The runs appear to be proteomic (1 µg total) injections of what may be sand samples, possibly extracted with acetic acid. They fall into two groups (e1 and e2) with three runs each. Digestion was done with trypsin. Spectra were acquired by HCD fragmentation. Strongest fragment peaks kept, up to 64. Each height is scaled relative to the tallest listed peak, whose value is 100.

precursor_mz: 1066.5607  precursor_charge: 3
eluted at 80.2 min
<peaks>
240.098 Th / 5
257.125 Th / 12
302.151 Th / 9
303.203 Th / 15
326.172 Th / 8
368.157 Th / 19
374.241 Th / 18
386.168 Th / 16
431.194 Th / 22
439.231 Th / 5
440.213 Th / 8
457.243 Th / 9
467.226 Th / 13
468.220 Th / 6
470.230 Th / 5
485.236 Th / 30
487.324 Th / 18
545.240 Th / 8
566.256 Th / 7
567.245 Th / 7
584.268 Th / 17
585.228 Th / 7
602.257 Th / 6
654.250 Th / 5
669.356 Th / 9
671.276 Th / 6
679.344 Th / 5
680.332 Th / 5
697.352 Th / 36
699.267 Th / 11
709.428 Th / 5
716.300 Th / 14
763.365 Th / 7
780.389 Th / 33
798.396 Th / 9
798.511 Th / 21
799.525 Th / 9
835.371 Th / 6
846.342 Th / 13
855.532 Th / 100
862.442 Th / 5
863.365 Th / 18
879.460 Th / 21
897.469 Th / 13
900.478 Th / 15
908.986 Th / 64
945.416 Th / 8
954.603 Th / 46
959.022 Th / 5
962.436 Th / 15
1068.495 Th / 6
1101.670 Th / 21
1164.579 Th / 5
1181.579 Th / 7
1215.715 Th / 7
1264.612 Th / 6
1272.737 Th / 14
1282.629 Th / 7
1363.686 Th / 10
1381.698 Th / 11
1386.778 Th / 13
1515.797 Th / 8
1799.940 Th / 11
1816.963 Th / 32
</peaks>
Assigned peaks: 240.098: b3-H2O | 257.125: int GAQ | 302.151: int PGF | 303.203: y3 | 326.172: int PLD | 368.157: b4-H2O | 374.241: y4 | 386.168: b4 | 431.194: int PGFE | 457.243: a5 | 467.226: b5-H2O | 485.236: b5 | 487.324: y5 | 545.240: int PGFEN | 584.268: int PLDGSN | 602.257: int PGFENG | 798.511: y8 | 855.532: y9 | 900.478: y18-NH3^2 | 908.986: y18^2 | 954.603: y10 | 1068.495: b11 | 1101.670: y11 | 1181.579: b12 | 1215.715: y12 | 1264.612: b13-H2O | 1272.737: y13 | 1282.629: b13 | 1363.686: b14-H2O | 1381.698: b14 | 1386.778: y14 | 1799.940: y18-NH3 | 1816.963: y18
Suggested sequence: EGAQVPLDGSNITVPGFENGNFVGPTILAGVK [99%]
Chemical formula: C143H225N37O46
Theoretical neutral mass: 3196.6404 Da
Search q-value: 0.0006
Measured neutral mass: 3196.660 Da
Order not shown by the fragments: E1-Q4, P6-N11, P15-E18, P25-I27, G30-K32